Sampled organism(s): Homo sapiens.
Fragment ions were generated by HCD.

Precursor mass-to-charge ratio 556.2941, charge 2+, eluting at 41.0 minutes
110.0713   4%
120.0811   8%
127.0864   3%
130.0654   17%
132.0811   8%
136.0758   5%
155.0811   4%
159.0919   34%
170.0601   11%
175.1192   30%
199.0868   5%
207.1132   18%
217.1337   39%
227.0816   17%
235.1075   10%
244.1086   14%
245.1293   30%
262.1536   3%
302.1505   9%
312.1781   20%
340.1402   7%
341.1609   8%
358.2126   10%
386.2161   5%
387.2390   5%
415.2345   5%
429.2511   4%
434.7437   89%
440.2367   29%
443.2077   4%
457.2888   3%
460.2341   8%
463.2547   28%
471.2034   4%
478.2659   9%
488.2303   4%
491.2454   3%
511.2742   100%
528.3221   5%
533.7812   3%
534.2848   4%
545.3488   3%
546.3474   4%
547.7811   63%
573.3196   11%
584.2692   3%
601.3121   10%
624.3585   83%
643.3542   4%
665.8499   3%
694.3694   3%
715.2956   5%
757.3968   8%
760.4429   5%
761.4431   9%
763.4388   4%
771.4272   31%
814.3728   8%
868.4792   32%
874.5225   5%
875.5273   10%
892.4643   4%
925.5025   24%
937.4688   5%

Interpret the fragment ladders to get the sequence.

The neutral mass is 1110.574 Da for the 2+ precursor at m/z 556.2941.

The y ions, taken from the C-terminus, build up from water plus a proton (19.018):
y1 175.1192: +156.1014 = R
y2 312.1781: +137.0589 = H
y3 440.2367: +128.0586 = Q
y4 511.2742: +71.0375 = A
y5 624.3585: +113.0843 = L/I
y6 771.4272: +147.0687 = F
y7 868.4792: +97.0520 = P
y8 925.5025: +57.0233 = G
Gap between the last y ion and the whole peptide (MH+): 186.08 = W

From the N-terminus, the b series, with one proton (1.007) as its origin:
b2 244.1086: +243.1013 = possibly D + Q, or E + N, or G + W (order not shown)
b3 341.1609: +97.0523 = P
b4 488.2303: +147.0694 = F
b5 601.3121: +113.0818 = L/I
b? 937.4688: +336.1567 = an unread stretch
Whole peptide (MH+, less water) minus the last b ion: 156.10 = R

Spectrum assigned to WGPFLAQHR (calc. 1110.572 Da). The steps do not tell L from I, so the letters chosen there are not shown by the ladders.

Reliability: firm, 99%
Assignments:
511.2742  y4
434.7437  y7++
624.3585  y5
547.7811  precursor-NH3++
217.1337  int PF-CO
159.0919  imm(W)
868.4792  y7
771.4272  y6
175.1192  y1
245.1293  int PF
440.2367  y3
463.2547  y8++
925.5025  y8
312.1781  y2
244.1086  b2
573.3196  a5
601.3121  b5
358.2126  int PFL
302.1505  int GPF
120.0811  imm(F)
341.1609  b3
460.2341  b8-H2O++
937.4688  b8
415.2345  int GPFL
386.2161  y6++
488.2303  b4
155.0811  int GP
110.0713  imm(H)
429.2511  int PFLA
127.0864  int GP-CO
694.3694  int PFLAQH